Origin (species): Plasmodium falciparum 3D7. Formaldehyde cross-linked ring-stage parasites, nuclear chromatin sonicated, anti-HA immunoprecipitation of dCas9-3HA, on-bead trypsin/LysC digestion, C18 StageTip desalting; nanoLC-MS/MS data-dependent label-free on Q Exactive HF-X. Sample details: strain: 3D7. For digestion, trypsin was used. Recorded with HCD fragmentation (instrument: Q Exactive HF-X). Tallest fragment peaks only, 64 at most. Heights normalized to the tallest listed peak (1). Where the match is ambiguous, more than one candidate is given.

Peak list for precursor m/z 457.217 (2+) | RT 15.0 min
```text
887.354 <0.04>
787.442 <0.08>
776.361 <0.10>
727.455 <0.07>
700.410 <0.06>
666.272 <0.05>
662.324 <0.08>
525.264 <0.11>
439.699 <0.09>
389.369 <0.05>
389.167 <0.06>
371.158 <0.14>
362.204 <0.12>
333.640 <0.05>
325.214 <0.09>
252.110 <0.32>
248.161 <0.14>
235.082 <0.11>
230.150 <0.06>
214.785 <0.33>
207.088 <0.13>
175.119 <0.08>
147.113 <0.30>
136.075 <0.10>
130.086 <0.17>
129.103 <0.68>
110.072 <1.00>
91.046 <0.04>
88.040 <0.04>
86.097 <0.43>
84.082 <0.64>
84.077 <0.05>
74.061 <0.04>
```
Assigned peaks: y1 = 147.113, y2 = 248.161, y3 = 362.204, y4 = 525.264, y5 = 662.324, y6 = 776.361, b2 = 252.110, b3 = 389.167, b5 = 666.272, b5 2+ = 333.640, y1-H2O = 129.103, y1-NH3 = 130.086, y2-H2O = 230.150, b2-NH3 = 235.082, b3-H2O = 371.158, immonium T = 74.061, immonium K-NH3 = 84.082, immonium H = 110.072, immonium Y = 136.075
Hits: {"HNHYNTK": "99%"}
Modified residues: none | Formula: C39H56N14O12 | Theoretical neutral mass: 912.4202 Da | Backbone bonds with an ion: 6 of 6 | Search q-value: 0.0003 | Protein match: 60S ribosomal protein L34 (PF3D7_0710600, Q8IBY4) | Precursor neutral mass: 912.419 Da | Order not shown by the fragments: none